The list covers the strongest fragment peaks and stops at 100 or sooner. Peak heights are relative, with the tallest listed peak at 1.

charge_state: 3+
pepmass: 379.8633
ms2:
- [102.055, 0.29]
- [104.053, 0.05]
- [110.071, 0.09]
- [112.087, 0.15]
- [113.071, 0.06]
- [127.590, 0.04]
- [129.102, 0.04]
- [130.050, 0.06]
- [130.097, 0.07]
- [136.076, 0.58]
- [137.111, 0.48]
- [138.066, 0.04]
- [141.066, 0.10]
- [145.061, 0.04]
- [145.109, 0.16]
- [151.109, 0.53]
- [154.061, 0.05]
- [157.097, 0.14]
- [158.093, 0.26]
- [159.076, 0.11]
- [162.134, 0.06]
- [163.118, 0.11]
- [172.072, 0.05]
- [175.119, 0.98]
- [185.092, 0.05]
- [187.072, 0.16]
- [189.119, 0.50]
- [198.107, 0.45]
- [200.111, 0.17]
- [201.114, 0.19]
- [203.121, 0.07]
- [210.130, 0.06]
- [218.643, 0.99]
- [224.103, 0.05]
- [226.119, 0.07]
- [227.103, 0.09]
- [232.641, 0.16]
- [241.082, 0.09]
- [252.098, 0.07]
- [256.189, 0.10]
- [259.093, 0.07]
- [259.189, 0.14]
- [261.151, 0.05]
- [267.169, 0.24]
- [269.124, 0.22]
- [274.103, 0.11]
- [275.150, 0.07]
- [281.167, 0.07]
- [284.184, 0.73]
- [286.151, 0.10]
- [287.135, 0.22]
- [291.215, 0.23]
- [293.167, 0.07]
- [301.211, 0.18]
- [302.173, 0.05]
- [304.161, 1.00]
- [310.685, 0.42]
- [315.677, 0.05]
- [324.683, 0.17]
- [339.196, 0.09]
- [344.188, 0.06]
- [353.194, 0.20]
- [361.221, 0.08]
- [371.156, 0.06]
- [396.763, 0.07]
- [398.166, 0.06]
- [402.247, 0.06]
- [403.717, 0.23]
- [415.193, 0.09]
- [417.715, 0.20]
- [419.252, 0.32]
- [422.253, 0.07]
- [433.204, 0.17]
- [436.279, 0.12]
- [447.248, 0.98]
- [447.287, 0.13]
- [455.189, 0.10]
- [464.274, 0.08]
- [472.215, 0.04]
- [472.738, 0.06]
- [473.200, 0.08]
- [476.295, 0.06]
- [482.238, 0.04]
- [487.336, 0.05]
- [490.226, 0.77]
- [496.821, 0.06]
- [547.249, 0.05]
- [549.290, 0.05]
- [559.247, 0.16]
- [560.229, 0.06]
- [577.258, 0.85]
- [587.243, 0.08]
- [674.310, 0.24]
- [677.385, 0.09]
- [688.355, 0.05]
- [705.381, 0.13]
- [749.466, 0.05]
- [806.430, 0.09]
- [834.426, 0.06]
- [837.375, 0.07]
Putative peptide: (itraq4)-RYPSGEER
Certainty: 0.99
Alternative assignments: none found
PTMs: an iTRAQ 4-plex tag on the N-terminus
Chemical formula: C45[13C]3H76N15[15N]O16
Mass error: -1.4 ppm
Share of listed intensity explained: 56%
Bond coverage: 7 of 7
Protein's organism: Mus musculus
Order not shown by the fragments: none
Annotation:
- E immonium, 102.055
- R-NH3 immonium, 112.087
- Y immonium, 136.076
- int. SG, 145.061
- cleaved tag, 145.109
- b1++, 151.109
- int. PS-CO, 157.097
- y1-NH3, 158.093
- int. GE-CO, 159.076
- y1, 175.119
- int. PS, 185.092
- int. GE, 187.072
- b2++, 232.641
- int. EE-H2O, 241.082
- int. EE, 259.093
- int. SGE, 274.103
- b3++, 281.167
- y2-H2O, 286.151
- y2-NH3, 287.135
- b1, 301.211
- y2, 304.161
- b4-H2O++, 315.677
- b4++, 324.683
- b5-H2O++, 344.188
- b5++, 353.194
- int. PSGE, 371.156
- y3-H2O, 415.193
- b6++, 417.715
- y3, 433.204
- a2, 436.279
- b2-NH3, 447.248
- b2, 464.274
- y4-H2O, 472.215
- y4-NH3, 473.200
- b7++, 482.238
- y4, 490.226
- y5-H2O, 559.247
- y5-NH3, 560.229
- y5, 577.258
- y6, 674.310
- a5, 677.385
- b5-NH3, 688.355
- b5, 705.381
- a6, 806.430
- b6, 834.426
- y7, 837.375

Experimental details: Sample source (organism): Mus musculus. Experimental condition: material: sperm; itraq mix: Cmtm4 knockout and wild type. Peptides were generated by digestion with trypsin. The peptides were measured on Q Exactive.